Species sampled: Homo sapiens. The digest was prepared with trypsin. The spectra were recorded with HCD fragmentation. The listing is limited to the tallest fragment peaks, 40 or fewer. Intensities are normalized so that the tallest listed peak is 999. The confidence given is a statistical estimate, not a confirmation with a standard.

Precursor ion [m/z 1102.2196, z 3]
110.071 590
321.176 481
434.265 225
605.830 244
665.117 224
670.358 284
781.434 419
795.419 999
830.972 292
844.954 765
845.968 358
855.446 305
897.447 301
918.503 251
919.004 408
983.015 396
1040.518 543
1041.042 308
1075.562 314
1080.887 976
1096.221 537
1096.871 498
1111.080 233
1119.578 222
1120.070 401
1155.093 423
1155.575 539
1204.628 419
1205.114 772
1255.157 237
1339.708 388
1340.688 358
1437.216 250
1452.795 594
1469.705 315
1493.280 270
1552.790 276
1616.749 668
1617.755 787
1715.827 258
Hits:
#1 GSRPSAEGLLLEELHVFEDSAAVTSM(ox)QISSK (confidence 99%)
Mass error: +2.3 ppm
Share of listed intensity explained: 66%
Organism: Homo sapiens
Peak identities:
m/z 110.07: imm(H)
m/z 321.18: y3
m/z 434.27: y4
m/z 605.83: b12 2+
m/z 670.36: b13 2+
m/z 795.42: b15 2+
m/z 844.95: b16 2+
m/z 855.45: b9
m/z 897.45: y8
m/z 918.50: b17 2+
m/z 919.00: b17 2+ M+1
m/z 983.02: b18 2+
m/z 1040.52: b19 2+
m/z 1096.22: precursor-H2O 3+
m/z 1111.08: b21-NH3 2+
m/z 1119.58: b21 2+
m/z 1120.07: b21 2+ M+1
m/z 1155.09: b22 2+
m/z 1204.63: b23 2+
m/z 1255.16: b24 2+
m/z 1339.71: b13
m/z 1452.80: b14
m/z 1469.71: y14
m/z 1616.75: y15
m/z 1617.76: y15 M+1
m/z 1715.83: y16